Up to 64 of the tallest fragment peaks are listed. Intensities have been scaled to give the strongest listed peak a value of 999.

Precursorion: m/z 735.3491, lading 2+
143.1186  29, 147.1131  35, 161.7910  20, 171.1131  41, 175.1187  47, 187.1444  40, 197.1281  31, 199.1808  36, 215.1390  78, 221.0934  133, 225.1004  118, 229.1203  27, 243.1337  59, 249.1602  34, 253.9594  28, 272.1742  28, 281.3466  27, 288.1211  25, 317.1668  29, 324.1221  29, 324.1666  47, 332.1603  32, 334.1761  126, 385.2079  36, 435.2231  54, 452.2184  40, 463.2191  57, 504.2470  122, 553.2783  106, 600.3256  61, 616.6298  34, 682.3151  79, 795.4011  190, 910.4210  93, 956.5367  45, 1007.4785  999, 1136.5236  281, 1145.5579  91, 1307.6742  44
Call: YGIEPDLETYNR
Assignment confidence: secure
Mods: none
Calculated monoisotopic mass: 1468.6834 Da
Matched intensity: 74%
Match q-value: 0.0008
Precursor neutral mass: 1468.684 Da
Cleavage: one end was not made by the enzyme
Order taken from the database: Y1-G2, T9-N11
Ions assigned:
143.1186 → internal GI-CO
171.1131 → internal GI
175.1187 → y1
215.1390 → internal IE-CO
221.0934 → b2
229.1203 → internal DL
243.1337 → internal IE
334.1761 → b3
435.2231 → a4
463.2191 → b4
504.2470 → y8²⁺
553.2783 → y4
682.3151 → y5
795.4011 → y6
910.4210 → y7
1007.4785 → y8
1136.5236 → y9

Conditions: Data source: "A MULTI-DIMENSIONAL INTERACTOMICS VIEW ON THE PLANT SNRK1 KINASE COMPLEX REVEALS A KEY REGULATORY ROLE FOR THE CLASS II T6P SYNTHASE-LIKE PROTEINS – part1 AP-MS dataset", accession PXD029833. Species: Arabidopsis thaliana. The proteins were cleaved with trypsin.